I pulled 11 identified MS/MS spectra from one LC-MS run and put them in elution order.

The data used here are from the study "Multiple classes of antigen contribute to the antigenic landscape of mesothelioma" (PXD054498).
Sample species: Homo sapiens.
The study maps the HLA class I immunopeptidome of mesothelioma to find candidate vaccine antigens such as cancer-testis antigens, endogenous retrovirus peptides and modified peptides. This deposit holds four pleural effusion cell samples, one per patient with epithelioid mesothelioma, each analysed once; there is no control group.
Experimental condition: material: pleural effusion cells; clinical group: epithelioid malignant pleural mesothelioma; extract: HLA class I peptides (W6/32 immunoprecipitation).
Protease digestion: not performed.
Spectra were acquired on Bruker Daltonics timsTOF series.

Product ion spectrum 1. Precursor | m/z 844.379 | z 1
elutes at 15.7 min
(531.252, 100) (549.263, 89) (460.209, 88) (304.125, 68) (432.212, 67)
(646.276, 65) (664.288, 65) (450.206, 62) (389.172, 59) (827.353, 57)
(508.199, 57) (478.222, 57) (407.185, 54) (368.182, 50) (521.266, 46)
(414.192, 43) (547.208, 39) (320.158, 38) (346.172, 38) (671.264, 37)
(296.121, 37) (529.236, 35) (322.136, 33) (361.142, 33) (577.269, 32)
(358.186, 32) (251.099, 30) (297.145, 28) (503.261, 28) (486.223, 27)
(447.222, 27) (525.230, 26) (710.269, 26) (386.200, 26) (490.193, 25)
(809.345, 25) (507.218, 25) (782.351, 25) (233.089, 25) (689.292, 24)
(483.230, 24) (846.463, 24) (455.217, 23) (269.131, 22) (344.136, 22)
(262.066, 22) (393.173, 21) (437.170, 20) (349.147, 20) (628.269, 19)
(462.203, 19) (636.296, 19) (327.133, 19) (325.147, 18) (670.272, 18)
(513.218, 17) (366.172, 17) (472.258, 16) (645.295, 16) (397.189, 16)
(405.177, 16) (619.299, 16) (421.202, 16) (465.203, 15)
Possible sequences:
- GVYSAANY (high)
Intensity explained: 47%
Backbone bonds with an ion: 4 of 7
Peak assignments: 296.121 y2 | 304.125 internal YSA-H2O | 320.158 b3 | 322.136 internal YSA | 349.147 y3-H2O | 389.172 b4-H2O | 393.173 internal YSAA | 407.185 b4 | 421.202 internal VYSA | 460.209 b5-H2O | 478.222 b5 | 507.218 y5-H2O | 508.199 y5-NH3 | 521.266 a6 | 525.230 y5 | 531.252 b6-H2O | 549.263 b6 | 645.295 b7-H2O | 646.276 b7-NH3 | 670.272 y6-H2O | 671.264 y6-NH3 | 827.353 parent-NH3

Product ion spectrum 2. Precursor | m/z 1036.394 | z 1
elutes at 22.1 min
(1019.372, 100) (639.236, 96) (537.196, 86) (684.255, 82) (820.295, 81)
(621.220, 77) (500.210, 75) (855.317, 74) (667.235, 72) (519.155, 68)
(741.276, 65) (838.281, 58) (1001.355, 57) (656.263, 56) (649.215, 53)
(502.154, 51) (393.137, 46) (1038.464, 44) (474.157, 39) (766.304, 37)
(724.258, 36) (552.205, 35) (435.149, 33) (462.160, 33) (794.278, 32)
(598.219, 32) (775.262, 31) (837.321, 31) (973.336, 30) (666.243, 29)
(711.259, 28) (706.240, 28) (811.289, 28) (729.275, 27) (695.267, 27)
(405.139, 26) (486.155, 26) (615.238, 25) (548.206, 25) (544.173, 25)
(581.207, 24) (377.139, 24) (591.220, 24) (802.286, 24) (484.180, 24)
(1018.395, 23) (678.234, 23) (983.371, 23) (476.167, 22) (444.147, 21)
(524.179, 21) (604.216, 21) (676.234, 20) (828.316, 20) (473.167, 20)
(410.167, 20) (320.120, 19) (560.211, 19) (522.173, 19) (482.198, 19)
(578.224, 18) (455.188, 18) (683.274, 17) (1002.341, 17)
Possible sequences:
- GSYNDFGNY (high)
Intensity explained: 32%
Backbone bonds with an ion: 6 of 8
Peak assignments: 320.120 internal DFG | 377.139 internal NDF | 393.137 internal YND | 405.139 b4-NH3 | 482.198 y4-H2O | 500.210 y4 | 615.238 y5 | 656.263 a6 | 666.243 b6-H2O | 667.235 b6-NH3 | 684.255 b6 | 711.259 y6-H2O | 729.275 y6 | 741.276 b7 | 855.317 b8 | 1019.372 parent-NH3

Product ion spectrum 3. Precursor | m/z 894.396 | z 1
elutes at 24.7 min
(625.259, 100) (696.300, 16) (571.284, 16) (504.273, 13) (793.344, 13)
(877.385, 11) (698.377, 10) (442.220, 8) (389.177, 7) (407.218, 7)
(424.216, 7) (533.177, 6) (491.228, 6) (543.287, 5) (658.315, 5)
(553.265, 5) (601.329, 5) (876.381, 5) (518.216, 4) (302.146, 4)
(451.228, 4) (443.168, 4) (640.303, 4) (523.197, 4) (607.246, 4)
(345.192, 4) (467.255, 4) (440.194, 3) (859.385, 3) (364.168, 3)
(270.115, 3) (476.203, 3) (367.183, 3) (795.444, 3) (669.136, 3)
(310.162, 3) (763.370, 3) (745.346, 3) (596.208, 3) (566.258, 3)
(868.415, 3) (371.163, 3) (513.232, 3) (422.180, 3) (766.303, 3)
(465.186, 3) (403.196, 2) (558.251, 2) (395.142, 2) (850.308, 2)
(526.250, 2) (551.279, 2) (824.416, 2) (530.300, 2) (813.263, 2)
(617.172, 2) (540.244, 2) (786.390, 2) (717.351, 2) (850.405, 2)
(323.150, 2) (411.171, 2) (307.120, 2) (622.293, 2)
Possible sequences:
- TPAPGFSSM (high)
Intensity explained: 51%
Backbone bonds with an ion: 7 of 8
Peak assignments: 302.146 internal PGF | 389.177 internal PGFS | 424.216 b5 | 476.203 internal PGFSS | 543.287 a6 | 571.284 b6 | 607.246 y6-H2O | 625.259 y6 | 640.303 b7-H2O | 658.315 b7 | 696.300 y7 | 717.351 a8 | 745.346 b8 | 793.344 y8 | 876.381 parent-H2O

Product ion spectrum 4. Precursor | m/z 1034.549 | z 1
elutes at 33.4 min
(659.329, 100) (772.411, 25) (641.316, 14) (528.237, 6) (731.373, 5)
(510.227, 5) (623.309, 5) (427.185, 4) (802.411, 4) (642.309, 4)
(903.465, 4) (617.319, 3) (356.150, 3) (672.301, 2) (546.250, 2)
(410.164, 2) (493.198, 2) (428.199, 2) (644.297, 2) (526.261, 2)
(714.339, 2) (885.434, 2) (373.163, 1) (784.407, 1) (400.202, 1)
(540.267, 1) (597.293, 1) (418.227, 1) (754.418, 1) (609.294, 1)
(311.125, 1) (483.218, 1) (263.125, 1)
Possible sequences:
- VYIPGSNATL (high)
Intensity explained: 85%
Backbone bonds with an ion: 6 of 9
Peak assignments: 356.150 internal PGSN | 418.227 y4 | 427.185 internal PGSNA | 528.237 internal PGSNAT | 617.319 b6 | 641.316 y7-H2O | 642.309 y7-NH3 | 659.329 y7 | 714.339 b7-NH3 | 731.373 b7 | 754.418 y8-H2O | 772.411 y8 | 784.407 b8-H2O | 802.411 b8 | 885.434 b9-H2O | 903.465 b9

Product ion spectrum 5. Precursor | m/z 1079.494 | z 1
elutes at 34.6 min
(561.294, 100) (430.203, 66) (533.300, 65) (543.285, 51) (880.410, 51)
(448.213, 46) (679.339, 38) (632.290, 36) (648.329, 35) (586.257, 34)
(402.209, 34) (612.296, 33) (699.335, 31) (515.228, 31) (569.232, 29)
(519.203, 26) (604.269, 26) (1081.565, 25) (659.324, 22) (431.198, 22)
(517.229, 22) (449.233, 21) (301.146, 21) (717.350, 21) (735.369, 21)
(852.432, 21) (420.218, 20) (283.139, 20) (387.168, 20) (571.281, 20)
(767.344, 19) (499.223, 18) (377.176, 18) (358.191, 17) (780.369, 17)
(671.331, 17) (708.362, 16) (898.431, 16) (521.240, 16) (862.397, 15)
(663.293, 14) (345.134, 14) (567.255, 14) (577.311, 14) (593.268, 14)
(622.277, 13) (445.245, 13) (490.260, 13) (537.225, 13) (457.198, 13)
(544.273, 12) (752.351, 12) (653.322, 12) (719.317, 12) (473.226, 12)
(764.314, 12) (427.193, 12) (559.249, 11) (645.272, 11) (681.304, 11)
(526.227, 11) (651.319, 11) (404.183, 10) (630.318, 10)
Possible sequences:
- AQTFISSYY (high)
Intensity explained: 48%
Backbone bonds with an ion: 7 of 8
Peak assignments: 301.146 b3 | 345.134 y2 | 377.176 internal QTF | 420.218 a4 | 430.203 b4-H2O | 431.198 b4-NH3 | 448.213 b4 | 449.233 internal TFIS | 490.260 internal QTFI | 519.203 y4 | 533.300 a5 | 543.285 b5-H2O | 544.273 b5-NH3 | 561.294 b5 | 630.318 b6-H2O | 632.290 y5 | 648.329 b6 | 717.350 b7-H2O | 735.369 b7 | 862.397 y7-H2O | 880.410 y7 | 898.431 b8

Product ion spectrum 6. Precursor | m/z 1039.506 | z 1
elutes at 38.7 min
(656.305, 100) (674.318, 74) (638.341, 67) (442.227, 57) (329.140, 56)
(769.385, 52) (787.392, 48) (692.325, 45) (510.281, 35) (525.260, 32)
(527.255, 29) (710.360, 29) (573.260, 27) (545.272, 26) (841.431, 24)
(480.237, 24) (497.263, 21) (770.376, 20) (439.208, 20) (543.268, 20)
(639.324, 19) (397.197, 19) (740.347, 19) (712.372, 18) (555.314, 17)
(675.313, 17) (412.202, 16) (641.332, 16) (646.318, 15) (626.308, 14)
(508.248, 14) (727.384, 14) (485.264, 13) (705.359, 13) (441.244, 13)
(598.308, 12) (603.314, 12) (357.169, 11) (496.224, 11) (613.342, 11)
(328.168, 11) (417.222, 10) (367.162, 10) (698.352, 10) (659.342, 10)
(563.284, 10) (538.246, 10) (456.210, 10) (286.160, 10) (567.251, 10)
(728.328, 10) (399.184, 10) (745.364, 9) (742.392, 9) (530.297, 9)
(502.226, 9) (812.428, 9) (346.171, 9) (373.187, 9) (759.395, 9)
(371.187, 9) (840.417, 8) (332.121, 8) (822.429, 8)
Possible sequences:
- AEQLMTLAY (high)
Intensity explained: 45%
Backbone bonds with an ion: 5 of 8
Peak assignments: 328.168 internal LMT-H2O | 329.140 b3 | 346.171 internal LMT | 371.187 internal EQL | 373.187 internal QLM | 442.227 b4 | 502.226 internal EQLM | 545.272 a5 | 573.260 b5 | 598.308 y5 | 646.318 a6 | 656.305 b6-H2O | 674.318 b6 | 675.313 b6 isotope | 759.395 a7 | 769.385 b7-H2O | 770.376 b7-NH3 | 787.392 b7 | 822.429 y7-NH3 | 840.417 b8-H2O | 841.431 b8-NH3

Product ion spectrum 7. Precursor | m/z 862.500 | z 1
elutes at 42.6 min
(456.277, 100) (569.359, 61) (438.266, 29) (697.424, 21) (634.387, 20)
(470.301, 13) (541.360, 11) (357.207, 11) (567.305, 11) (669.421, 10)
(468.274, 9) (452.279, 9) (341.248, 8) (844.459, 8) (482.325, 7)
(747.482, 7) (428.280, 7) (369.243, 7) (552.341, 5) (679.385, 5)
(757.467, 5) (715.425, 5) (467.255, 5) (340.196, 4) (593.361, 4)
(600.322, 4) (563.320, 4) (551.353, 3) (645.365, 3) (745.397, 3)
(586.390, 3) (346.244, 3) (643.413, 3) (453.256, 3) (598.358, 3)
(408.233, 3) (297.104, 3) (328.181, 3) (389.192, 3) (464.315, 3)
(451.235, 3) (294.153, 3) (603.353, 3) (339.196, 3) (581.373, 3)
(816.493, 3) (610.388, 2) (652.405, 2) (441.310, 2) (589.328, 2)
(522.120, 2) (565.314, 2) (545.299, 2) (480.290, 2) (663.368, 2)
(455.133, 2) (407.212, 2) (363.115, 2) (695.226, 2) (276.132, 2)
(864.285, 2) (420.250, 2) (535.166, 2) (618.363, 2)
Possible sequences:
- DLKVLQF (fairly high)
Intensity explained: 65%
Backbone bonds with an ion: 6 of 6
Peak assignments: 276.132 y2-H2O | 294.153 y2 | 341.248 internal LKV | 357.207 b3 | 407.212 y3 | 428.280 a4 | 438.266 b4-H2O | 456.277 b4 | 541.360 a5 | 551.353 b5-H2O | 552.341 b5-NH3 | 569.359 b5 | 634.387 y5 | 669.421 a6 | 679.385 b6-H2O | 697.424 b6 | 747.482 y6 | 844.459 parent-H2O

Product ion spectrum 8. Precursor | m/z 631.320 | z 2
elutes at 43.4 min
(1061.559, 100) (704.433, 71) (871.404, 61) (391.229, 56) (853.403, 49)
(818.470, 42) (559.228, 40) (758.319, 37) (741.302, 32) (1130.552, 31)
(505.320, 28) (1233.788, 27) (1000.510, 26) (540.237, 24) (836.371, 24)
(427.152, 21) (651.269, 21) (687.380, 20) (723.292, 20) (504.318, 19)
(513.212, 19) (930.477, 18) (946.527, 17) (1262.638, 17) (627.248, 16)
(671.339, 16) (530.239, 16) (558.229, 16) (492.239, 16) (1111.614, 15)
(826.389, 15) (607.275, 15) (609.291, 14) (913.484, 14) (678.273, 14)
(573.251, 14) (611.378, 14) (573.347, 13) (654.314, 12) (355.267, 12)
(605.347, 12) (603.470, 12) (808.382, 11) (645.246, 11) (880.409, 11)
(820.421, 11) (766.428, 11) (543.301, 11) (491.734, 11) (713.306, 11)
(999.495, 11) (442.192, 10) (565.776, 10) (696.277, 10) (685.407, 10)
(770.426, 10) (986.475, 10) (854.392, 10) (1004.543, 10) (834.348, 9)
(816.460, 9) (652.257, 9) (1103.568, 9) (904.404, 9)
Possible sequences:
- AEDQNSLLKMI (high)
Intensity explained: 49%
Backbone bonds with an ion: 9 of 10
Peak assignments: 355.267 internal LLK | 391.229 y3 | 427.152 b4-NH3 | 491.734 b9-NH3^2 | 504.318 y4 | 558.229 b5 | 565.776 b10^2 | 627.248 b6-H2O | 645.246 b6 | 704.433 y6 | 741.302 b7-NH3 | 758.319 b7 | 818.470 y7 | 853.403 b8-H2O | 854.392 b8-NH3 | 871.404 b8 | 946.527 y8 | 999.495 b9 | 1061.559 y9 | 1130.552 b10

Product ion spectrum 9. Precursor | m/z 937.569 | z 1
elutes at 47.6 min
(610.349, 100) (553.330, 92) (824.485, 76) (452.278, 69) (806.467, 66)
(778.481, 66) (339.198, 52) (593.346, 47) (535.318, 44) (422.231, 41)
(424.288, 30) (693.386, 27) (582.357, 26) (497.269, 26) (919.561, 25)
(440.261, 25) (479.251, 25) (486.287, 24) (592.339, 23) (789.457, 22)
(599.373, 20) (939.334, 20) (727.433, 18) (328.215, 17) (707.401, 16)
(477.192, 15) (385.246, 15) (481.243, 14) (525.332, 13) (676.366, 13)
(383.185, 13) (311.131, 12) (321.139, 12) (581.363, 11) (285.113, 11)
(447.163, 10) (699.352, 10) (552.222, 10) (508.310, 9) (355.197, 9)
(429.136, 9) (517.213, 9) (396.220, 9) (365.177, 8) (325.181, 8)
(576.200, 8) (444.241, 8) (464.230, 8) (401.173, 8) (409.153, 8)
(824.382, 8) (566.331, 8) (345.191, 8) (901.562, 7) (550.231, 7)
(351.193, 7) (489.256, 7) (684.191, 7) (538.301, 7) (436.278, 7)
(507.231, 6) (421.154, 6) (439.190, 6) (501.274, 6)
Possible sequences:
- LPQLTGPVL (high)
Intensity explained: 64%
Backbone bonds with an ion: 8 of 8
Peak assignments: 328.215 y3 | 339.198 b3 | 355.197 internal TGPV | 385.246 y4 | 424.288 a4 | 452.278 b4 | 486.287 y5 | 497.269 internal PQLTG | 525.332 a5 | 535.318 b5-H2O | 553.330 b5 | 581.363 y6-H2O | 582.357 a6 | 592.339 b6-H2O | 599.373 y6 | 610.349 b6 | 707.401 b7 | 727.433 y7 | 778.481 a8 | 789.457 b8-NH3 | 806.467 b8 | 824.485 y8 | 919.561 parent-H2O

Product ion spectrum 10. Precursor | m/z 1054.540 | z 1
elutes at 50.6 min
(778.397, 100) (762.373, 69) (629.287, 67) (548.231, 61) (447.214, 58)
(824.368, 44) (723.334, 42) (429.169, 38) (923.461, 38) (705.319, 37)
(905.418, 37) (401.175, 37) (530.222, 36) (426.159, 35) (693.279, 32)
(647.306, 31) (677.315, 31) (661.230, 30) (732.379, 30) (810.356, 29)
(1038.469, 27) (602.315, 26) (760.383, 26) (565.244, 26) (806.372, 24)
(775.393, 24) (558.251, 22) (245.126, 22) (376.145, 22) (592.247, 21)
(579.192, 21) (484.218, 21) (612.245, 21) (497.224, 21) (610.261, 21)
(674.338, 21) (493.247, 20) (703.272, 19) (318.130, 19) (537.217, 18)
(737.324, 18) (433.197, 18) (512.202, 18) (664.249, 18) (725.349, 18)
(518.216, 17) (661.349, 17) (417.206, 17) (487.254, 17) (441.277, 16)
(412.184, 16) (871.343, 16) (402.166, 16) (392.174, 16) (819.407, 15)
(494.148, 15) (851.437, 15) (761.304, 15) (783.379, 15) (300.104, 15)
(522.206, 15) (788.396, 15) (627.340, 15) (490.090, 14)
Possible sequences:
- IYPDSFTVL (high)
Intensity explained: 28%
Backbone bonds with an ion: 4 of 8
Peak assignments: 376.145 internal YPD | 548.231 internal PDSFT | 558.251 b5-H2O | 647.306 internal PDSFTV | 705.319 b6-H2O | 723.334 b6 | 760.383 y7-H2O | 778.397 y7 | 806.372 b7-H2O | 824.368 b7 | 905.418 b8-H2O | 923.461 b8

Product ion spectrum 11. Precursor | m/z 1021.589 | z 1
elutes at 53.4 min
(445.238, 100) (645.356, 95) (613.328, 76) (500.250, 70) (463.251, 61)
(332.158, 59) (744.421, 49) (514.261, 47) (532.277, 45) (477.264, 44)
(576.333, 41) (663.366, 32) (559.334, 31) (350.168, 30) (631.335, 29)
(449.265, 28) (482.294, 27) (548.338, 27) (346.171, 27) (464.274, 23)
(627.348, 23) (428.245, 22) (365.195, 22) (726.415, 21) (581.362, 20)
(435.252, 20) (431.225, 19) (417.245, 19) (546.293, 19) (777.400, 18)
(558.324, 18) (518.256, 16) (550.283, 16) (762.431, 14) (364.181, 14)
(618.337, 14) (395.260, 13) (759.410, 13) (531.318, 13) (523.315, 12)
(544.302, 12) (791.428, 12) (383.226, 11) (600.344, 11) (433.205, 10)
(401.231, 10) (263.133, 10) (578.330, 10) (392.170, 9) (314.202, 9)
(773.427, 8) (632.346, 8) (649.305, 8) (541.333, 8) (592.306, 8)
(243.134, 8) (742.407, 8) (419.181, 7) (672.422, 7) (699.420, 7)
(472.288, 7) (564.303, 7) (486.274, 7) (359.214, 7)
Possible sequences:
- VYSIISVQL (high)
Intensity explained: 45%
Backbone bonds with an ion: 6 of 8
Peak assignments: 263.133 b2 | 314.202 internal SII | 346.171 internal YSI-H2O | 350.168 b3 | 364.181 internal YSI | 401.231 internal SIIS | 428.245 y4-H2O | 435.252 a4 | 445.238 b4-H2O | 463.251 b4 | 477.264 internal YSII | 541.333 y5-H2O | 548.338 a5 | 558.324 b5-H2O | 559.334 y5 | 576.333 b5 | 645.356 b6-H2O | 663.366 b6 | 672.422 y6 | 744.421 b7-H2O | 762.431 b7